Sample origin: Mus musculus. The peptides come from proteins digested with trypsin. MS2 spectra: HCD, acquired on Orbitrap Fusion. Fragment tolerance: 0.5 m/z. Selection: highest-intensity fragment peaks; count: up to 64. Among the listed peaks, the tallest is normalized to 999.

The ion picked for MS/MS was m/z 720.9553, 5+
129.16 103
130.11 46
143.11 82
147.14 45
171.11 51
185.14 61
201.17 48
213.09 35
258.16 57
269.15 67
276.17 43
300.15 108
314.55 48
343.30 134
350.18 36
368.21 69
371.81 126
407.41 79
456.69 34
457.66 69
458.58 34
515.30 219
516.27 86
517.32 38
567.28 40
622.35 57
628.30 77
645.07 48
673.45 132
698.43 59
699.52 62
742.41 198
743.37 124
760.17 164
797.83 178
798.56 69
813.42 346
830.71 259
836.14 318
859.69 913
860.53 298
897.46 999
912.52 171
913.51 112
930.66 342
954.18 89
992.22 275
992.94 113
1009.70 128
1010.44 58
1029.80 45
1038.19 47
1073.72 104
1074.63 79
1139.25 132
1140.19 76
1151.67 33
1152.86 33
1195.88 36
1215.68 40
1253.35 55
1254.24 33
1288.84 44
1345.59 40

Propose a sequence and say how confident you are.
HMVFLGGAVLADIMKDKDNFWMTRQEYQEK (99%)

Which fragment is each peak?
y1-H2O (129.16) | y1 (147.14) | b2 (269.15) | y2 (276.17) | b6++ (343.30) | b3-H2O (350.18) | b3 (368.21) | b7++ (371.81) | b8++ (407.41) | b4 (515.30) | b4 isotope (516.27) | y4 (567.28) | b5 (628.30) | y15+++ (673.45) | b7 (742.41) | b7 isotope (743.37) | b8 (813.42) | y12++ (830.71) | y19+++ (836.14) | y20+++ (859.69) | y21+++ (897.46) | b9 (912.52) | b9 isotope (913.51) | y23+++ (954.18) | y25+++ (992.22) | y15++ (1009.70) | y16++ (1073.72) | y17++ (1139.25) | y19++ (1253.35) | y20++ (1288.84)

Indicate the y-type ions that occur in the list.
y1, y2, y4, y12, y15, y16, y17, y19, y20, y21, y23 and y25.

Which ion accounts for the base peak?
Ion: y21+++. m/z: 897.46. Corresponds to the last 21 residues (LADIMKDKDNFWMTRQEYQEK), charge 3+.

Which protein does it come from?
Actin-related protein 2 (Actr2, P61161), residues 352 to 381.

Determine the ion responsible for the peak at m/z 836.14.
The signal at m/z 836.14 corresponds to y19+++, namely the last 19 residues (DIMKDKDNFWMTRQEYQEK), charge 3+.